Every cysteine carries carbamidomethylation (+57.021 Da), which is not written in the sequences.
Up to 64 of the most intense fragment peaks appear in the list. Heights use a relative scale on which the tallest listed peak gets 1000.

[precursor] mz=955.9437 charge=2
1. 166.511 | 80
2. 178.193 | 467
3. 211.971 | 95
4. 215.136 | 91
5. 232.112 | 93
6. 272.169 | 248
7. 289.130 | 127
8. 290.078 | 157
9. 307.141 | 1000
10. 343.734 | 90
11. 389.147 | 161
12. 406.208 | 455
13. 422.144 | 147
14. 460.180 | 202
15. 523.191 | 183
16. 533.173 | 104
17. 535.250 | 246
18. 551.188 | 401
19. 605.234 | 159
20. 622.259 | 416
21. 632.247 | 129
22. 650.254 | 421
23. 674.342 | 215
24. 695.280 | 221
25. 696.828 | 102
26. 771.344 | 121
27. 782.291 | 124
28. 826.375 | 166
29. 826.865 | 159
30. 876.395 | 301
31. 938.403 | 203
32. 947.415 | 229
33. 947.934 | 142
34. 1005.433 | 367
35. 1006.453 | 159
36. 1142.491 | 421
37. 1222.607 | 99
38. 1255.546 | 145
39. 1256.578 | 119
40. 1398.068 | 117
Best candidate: EIQNGNLHESDSESVPR
Confidence in the match: probable
Monoisotopic mass: 1909.8766 Da
Source protein: Kinectin (KTN1, Q86UP2)
Species: Homo sapiens
Order taken from the database: E1-L7, S10-D11, S12-V15, P16-R17
Identified fragments: 1142.491 [y10], 1005.433 [y9], 876.395 [y8], 272.169 [y2], 947.415 [precursor-17^2], 674.342 [y6], 771.344 [y7-18], 215.136 [a2]

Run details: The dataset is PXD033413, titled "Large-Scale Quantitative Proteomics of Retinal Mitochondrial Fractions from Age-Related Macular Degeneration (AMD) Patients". Organism of origin: Homo sapiens. Experimental condition: material: retinal pigment epithelium, organelle-enriched fraction; clinical group: no AMD (Minnesota Grading System stage 1). Protease for the digest: trypsin. Mass spectrometer used: Orbitrap Fusion Lumos.